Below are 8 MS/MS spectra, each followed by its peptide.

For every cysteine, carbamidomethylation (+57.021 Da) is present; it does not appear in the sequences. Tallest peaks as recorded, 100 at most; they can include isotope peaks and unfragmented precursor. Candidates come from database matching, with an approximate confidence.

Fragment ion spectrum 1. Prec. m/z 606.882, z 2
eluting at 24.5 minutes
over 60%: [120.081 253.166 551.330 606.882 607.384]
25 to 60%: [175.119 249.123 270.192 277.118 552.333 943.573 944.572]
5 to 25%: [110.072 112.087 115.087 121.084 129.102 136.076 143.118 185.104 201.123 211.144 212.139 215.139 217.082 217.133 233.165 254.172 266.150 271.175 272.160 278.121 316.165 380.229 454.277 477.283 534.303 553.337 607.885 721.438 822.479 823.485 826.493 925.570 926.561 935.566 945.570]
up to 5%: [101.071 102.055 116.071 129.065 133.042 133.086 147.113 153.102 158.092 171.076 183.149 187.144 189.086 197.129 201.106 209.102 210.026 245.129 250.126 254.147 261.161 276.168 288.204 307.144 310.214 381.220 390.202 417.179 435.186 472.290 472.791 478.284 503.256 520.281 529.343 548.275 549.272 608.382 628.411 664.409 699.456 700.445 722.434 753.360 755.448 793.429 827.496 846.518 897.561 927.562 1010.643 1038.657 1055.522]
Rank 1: IRPFAVAAVLR (prob. 0.99)
Observed mass: 1211.749 Da
Explained peaks: [(112.087, "imm R-NH3"), (120.081, "imm F"), (121.084, "imm F+i"), (158.092, "y1-NH3"), (175.119, "y1"), (217.133, "int(PF-CO)"), (245.129, "int(PF)"), (253.166, "b2-NH3"), (254.172, "b2-NH3+i"), (270.192, "b2"), (271.175, "y2-NH3"), (288.204, "y2"), (316.165, "int(PFA)"), (454.277, "b9-H2O^2"), (472.290, "y9^2"), (472.791, "y9^2+i"), (529.343, "y5"), (606.882, "p^2"), (607.384, "p^2+i"), (607.885, "p^2+2i"), (608.382, "p^2+3i"), (628.411, "y6"), (699.456, "y7"), (755.448, "b7"), (826.493, "b8"), (827.496, "b8+i"), (846.518, "y8"), (897.561, "a9"), (925.570, "b9"), (926.561, "y9-NH3"), (927.562, "y9-NH3+i"), (943.573, "y9"), (944.572, "y9+i"), (945.570, "y9+2i"), (1038.657, "b10")]

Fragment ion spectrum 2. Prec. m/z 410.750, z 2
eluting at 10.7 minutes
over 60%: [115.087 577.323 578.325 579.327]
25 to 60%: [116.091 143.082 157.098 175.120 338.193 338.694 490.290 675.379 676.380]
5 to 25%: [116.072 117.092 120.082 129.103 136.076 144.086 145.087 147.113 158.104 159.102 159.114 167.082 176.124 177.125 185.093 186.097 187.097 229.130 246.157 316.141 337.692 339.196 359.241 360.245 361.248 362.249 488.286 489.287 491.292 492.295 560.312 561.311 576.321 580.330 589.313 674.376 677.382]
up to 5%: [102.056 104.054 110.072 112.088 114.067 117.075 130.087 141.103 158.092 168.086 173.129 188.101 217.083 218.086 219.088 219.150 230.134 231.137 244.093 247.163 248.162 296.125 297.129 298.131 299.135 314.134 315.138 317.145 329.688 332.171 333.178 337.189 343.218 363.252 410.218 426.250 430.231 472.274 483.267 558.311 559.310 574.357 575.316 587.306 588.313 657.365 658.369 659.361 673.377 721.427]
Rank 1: VFLKGEK (prob. 0.90)
Observed mass: 819.485 Da
Explained peaks: [(102.056, "imm E"), (120.082, "imm F"), (129.103, "y1-H2O"), (130.087, "y1-NH3"), (147.113, "y1"), (219.150, "a2"), (333.178, "y3"), (574.357, "y5"), (657.365, "b6-NH3"), (721.427, "y6")]

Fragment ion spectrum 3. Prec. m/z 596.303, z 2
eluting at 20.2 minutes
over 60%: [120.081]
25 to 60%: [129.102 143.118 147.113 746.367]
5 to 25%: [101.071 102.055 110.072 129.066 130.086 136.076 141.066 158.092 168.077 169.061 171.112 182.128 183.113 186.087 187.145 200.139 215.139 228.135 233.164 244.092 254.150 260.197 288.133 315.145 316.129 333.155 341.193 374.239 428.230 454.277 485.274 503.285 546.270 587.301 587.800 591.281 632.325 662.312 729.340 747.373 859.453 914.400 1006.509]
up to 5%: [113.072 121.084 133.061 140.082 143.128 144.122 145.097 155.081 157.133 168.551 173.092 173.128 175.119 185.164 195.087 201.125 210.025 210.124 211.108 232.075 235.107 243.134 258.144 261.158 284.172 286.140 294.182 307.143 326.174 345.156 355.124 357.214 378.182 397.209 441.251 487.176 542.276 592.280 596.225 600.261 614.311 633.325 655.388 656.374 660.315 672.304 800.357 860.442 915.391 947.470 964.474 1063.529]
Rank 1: QGFLNEENLK (prob. 0.99)
Observed mass: 1190.591 Da
Explained peaks: [(101.071, "a1"), (102.055, "imm E"), (120.081, "imm F"), (121.084, "imm F+i"), (129.102, "y1-H2O"), (130.086, "y1-NH3"), (147.113, "y1"), (158.092, "a2"), (168.077, "b2-H2O"), (169.061, "b2-NH3"), (186.087, "b2"), (200.139, "int(LN-CO)"), (228.135, "int(LN)"), (233.164, "int(FL-CO)"), (244.092, "int(NE)"), (260.197, "y2"), (261.158, "int(FL)"), (315.145, "b3-H2O"), (316.129, "b3-NH3"), (333.155, "b3"), (357.214, "y3-NH3"), (374.239, "y3"), (428.230, "b4-H2O"), (485.274, "y4-H2O"), (487.176, "int(NEEN)"), (503.285, "y4"), (542.276, "b5-H2O"), (587.301, "p-H2O^2"), (587.800, "p-H2O^2+i"), (614.311, "y5-H2O"), (632.325, "y5"), (633.325, "y5+i"), (672.304, "b6-NH3"), (729.340, "y6-NH3"), (746.367, "y6"), (747.373, "y6+i"), (800.357, "b7-H2O"), (859.453, "y7"), (914.400, "b8-H2O"), (915.391, "b8-NH3")]

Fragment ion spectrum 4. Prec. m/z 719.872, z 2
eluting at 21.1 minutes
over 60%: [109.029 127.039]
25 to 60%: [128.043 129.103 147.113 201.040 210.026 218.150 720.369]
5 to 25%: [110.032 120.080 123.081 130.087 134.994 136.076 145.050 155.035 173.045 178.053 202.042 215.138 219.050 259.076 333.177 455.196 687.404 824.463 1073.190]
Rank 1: (-17.03)-QM(+15.99)LTAAHALAVDAK (prob. 0.90)
Observed mass: 1437.729 Da
Explained peaks: [(129.103, "y1-H2O"), (130.087, "y1-NH3"), (147.113, "y1"), (218.150, "y2"), (259.076, "b2"), (333.177, "y3"), (455.196, "b4-H2O"), (687.404, "y7"), (824.463, "y8")]

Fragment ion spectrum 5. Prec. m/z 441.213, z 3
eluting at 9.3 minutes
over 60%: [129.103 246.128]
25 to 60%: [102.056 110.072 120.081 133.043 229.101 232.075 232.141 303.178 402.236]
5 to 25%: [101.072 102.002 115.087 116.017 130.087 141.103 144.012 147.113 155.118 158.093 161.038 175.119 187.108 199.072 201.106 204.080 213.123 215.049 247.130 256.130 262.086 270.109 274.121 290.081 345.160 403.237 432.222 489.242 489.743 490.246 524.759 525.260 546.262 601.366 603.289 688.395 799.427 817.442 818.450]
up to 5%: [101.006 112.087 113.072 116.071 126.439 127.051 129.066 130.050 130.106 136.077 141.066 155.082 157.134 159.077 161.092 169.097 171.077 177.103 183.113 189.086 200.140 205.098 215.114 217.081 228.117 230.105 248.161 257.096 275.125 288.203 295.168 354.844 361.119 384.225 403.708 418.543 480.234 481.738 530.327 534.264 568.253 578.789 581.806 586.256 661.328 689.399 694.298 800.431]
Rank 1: CLACESAKPGTK (prob. 0.99)
Observed mass: 1320.617 Da
Explained peaks: [(102.056, "imm E"), (116.071, "y2-NH3^2"), (129.103, "y1-H2O"), (130.087, "y1-NH3"), (130.106, "y1-H2O+i"), (133.043, "a1"), (147.113, "y1"), (246.128, "a2"), (247.130, "a2+i"), (248.161, "y2"), (256.130, "int(PGT)"), (274.121, "b2"), (275.125, "b2+i"), (345.160, "b3"), (361.119, "int(ACE)"), (384.225, "y4-H2O"), (402.236, "y4"), (403.237, "y4+i"), (480.234, "y9-H2O^2"), (489.242, "y9^2"), (489.743, "y9^2+i"), (490.246, "y9^2+2i"), (524.759, "y10^2"), (525.260, "y10^2+i"), (530.327, "y5"), (601.366, "y6"), (688.395, "y7"), (689.399, "y7+i"), (799.427, "y8-H2O"), (800.431, "y8-H2O+i"), (817.442, "y8"), (818.450, "y8+i")]

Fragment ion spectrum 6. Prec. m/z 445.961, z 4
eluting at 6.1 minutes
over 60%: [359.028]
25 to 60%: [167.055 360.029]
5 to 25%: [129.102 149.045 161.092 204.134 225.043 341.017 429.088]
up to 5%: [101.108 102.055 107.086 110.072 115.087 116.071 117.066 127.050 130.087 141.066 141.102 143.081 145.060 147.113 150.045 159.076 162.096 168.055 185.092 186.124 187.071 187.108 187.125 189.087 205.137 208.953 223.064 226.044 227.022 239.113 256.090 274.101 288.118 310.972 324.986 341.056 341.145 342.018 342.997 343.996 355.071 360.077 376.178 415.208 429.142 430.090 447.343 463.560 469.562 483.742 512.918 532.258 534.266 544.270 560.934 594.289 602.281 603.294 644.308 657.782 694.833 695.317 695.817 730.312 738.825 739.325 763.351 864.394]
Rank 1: TSGETTHTHREPAGDGK (prob. 0.90)
Observed mass: 1779.815 Da
Explained peaks: [(101.108, "imm K"), (102.055, "imm E"), (110.072, "imm H"), (129.102, "y1-H2O"), (130.087, "y1-NH3"), (147.113, "y1"), (161.092, "a2"), (162.096, "a2+i"), (186.124, "y2-H2O"), (187.108, "y2-NH3"), (187.125, "y2-H2O+i"), (189.087, "b2"), (204.134, "y2"), (205.137, "y2+i"), (376.178, "y4"), (415.208, "y8^2"), (469.562, "y13^3"), (483.742, "y9^2"), (534.266, "y10^2"), (544.270, "y6"), (594.289, "y11-NH3^2"), (644.308, "y12-H2O^2"), (694.833, "y13-H2O^2"), (695.317, "y13-NH3^2"), (695.817, "y13-NH3^2+i")]

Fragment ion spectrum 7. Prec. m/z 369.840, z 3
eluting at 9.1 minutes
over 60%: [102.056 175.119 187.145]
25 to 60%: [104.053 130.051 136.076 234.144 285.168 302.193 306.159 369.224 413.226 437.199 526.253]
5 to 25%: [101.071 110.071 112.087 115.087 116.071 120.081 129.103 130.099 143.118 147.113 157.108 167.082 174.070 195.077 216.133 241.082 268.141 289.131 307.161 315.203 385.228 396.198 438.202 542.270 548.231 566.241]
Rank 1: RQQEEMMR (prob. 0.99)
Observed mass: 1106.498 Da
Explained peaks: [(101.071, "imm Q"), (102.056, "imm E"), (104.053, "imm M"), (112.087, "imm R-NH3"), (157.108, "y1-H2O"), (175.119, "y1"), (268.141, "b2-NH3"), (285.168, "b2"), (289.131, "y2-NH3"), (306.159, "y2"), (307.161, "y2+i"), (385.228, "a3"), (396.198, "b3-NH3"), (413.226, "b3"), (437.199, "y3"), (438.202, "y3+i"), (542.270, "b4"), (548.231, "y4-H2O"), (566.241, "y4")]

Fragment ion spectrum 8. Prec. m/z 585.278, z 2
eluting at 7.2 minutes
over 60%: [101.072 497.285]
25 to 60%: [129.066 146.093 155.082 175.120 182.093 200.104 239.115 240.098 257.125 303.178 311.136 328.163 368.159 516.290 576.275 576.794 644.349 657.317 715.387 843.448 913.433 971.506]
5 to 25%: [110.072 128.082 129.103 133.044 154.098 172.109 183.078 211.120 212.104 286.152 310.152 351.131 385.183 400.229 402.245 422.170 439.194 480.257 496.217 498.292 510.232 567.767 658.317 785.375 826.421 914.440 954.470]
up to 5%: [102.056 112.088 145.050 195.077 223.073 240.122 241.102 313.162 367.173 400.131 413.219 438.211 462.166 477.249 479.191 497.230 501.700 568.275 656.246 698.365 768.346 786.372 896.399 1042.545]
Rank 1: QQQQCPPQR (prob. 0.99)
Observed mass: 1168.541 Da
Explained peaks: [(101.072, "a1"), (112.088, "imm R-NH3"), (133.044, "imm C(cam)"), (175.120, "y1"), (239.115, "b2-H2O"), (240.098, "b2-NH3"), (241.102, "b2-NH3+i"), (257.125, "b2"), (286.152, "y2-NH3"), (303.178, "y2"), (367.173, "b3-H2O"), (368.159, "b3-NH3"), (385.183, "b3"), (400.229, "y3"), (480.257, "y4-NH3"), (496.217, "b4-NH3"), (497.285, "y4"), (498.292, "y4+i"), (576.275, "p-H2O^2"), (656.246, "b5-NH3"), (657.317, "y5"), (658.317, "y5+i"), (768.346, "y6-NH3"), (785.375, "y6"), (786.372, "y6+i"), (896.399, "y7-NH3"), (913.433, "y7"), (914.440, "y7+i")]

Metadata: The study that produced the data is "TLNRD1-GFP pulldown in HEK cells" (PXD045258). This one is from Homo sapiens. The sample: strain: HEK293T; material: cell lysate; genotype: transient expression of GFP-TLNRD1; treatment: GFP-TLNRD1 bait; medium: DMEM with 10% fetal bovine serum; extract: GFP-Trap pulldown. Digestion of the proteins employed trypsin. Instrument: Orbitrap Fusion Lumos; fragmentation: HCD.